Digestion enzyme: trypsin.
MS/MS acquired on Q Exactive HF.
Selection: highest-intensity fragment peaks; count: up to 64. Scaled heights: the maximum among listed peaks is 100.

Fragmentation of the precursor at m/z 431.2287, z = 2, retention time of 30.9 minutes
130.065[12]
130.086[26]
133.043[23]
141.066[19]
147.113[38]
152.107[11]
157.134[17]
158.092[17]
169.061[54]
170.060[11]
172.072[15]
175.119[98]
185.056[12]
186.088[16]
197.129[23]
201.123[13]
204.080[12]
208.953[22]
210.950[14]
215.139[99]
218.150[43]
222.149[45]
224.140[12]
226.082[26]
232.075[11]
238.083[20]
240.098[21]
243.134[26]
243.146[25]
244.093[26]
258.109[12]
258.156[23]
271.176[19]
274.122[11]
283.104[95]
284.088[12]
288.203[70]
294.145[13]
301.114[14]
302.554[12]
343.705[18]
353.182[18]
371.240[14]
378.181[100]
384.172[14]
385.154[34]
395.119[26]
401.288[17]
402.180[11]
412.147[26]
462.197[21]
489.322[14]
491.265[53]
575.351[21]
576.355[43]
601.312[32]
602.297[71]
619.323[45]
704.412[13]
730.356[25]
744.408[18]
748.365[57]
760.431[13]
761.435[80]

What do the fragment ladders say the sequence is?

In neutral form, the 2+ precursor at m/z 431.2287 has a mass of 860.443 Da.

From a start of water plus a proton (19.018), the y ions read from the C-terminal end:
y1 147.113: +128.095 = K
y2 218.150: +71.037 = A
y3 378.181: +160.031 = C(+57.02)
y4 491.265: +113.084 = L/I
y5 619.323: +128.058 = Q
y6 748.365: +129.042 = E
From the end of the y ladder to the whole peptide (MH+): 113.09 = L/I

The match is LEQLC[+57.0215]AK (calculated mass 860.443 Da). Note that the steps do not separate L from I.

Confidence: very high, 99%
Peaks accounted for: 130.086 is y1-NH3, 133.043 is imm C(cam), 147.113 is y1, 201.123 is y2-NH3, 215.139 is a2, 218.150 is y2, 243.134 is b2, 353.182 is b3-H2O, 378.181 is y3, 402.180 is QLC[+57.0215] internal, 491.265 is y4, 602.297 is y5-NH3, 619.323 is y5, 730.356 is y6-H2O, 748.365 is y6